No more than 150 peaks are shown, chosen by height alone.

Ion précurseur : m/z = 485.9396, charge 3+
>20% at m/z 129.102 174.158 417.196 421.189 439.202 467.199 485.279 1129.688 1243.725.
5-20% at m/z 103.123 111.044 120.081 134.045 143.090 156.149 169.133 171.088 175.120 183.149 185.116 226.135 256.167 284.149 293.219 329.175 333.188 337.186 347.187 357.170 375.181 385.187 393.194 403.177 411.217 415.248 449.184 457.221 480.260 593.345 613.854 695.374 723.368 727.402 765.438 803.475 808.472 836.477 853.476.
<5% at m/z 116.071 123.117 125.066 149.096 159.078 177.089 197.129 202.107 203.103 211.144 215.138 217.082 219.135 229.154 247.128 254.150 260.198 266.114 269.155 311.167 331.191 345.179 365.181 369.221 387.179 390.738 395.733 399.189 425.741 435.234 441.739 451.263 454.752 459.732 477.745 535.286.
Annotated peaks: y1+ +R = 175.120, y3+ +GT = 333.188, y4+ +F = 480.260, y5+ +L = 593.345, y7+ +PL = 803.475, y10+ +GIR = 1129.688, y11+ +N = 1243.725, y11+++ = 415.248, y11-NH3++ = 613.854, F immonium = 120.081
Interpretation: DPNGIRPLLFGTR, 98%
PTMs: none
Formula: C65H106N20O18
Monoisotopic mass: 1454.7994 Da
Mass error: -1.7 ppm
Intensity explained: 17%
Residues whose order the peaks leave open: D1-P2, G4-R6, P7-L8, G11-T12

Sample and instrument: Cleaved with trypsin.